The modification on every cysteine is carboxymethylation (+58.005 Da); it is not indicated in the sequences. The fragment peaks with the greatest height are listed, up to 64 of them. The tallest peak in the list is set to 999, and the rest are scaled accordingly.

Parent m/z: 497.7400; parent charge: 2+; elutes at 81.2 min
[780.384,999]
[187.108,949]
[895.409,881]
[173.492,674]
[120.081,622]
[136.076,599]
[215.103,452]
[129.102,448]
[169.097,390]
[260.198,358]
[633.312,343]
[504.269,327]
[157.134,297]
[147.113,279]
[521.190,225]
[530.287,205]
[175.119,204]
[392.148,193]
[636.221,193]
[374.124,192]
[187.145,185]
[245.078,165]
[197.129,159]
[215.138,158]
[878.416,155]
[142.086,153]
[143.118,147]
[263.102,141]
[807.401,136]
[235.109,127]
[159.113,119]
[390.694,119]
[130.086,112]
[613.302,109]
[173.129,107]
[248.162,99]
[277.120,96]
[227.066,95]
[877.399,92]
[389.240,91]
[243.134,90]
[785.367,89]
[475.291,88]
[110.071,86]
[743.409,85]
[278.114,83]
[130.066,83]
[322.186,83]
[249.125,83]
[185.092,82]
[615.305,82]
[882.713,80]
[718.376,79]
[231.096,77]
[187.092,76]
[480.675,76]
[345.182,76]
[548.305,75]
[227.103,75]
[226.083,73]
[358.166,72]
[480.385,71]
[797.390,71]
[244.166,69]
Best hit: VDFEDEIK
Est. probability: 99%
Formula: C44H67N9O17
Monoisotopic mass: 993.4655 Da
Error: -0.0 ppm
Explained intensity: 57%
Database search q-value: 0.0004
Protein: WD repeat-containing protein 48 (WDR48, Q8TAF3)
Location: 401-408
Observed mass: 993.465 Da
Explained peaks: 147.11 = y1, 260.20 = y2, 389.24 = y3, 504.27 = y4, 633.31 = y5, 780.38 = y6, 390.69 = y6 2+, 895.41 = y7, 215.10 = b2, 129.10 = y1-H2O, 130.09 = y1-NH3, 615.31 = y5-H2O, 877.40 = y7-H2O, 187.11 = a2, 215.14 = EI-CO internal, 227.07 = ED-H2O internal, 235.11 = DF-CO internal, 243.13 = EI internal, 245.08 = ED internal, 249.13 = FE-CO internal, 263.10 = DF internal, 277.12 = FE internal, 392.15 = DFE internal, 521.19 = FEDE internal, 120.08 = immonium F

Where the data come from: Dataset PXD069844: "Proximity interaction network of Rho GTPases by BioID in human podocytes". Sample source (organism): Homo sapiens. Recorded for this sample: material: immortalized podocytes, streptavidin pulldown; treatment: BioID bait Rac1; genotype: nucleotide-free mutant. The digest was prepared with trypsin. For these measurements the instrument was Orbitrap Fusion.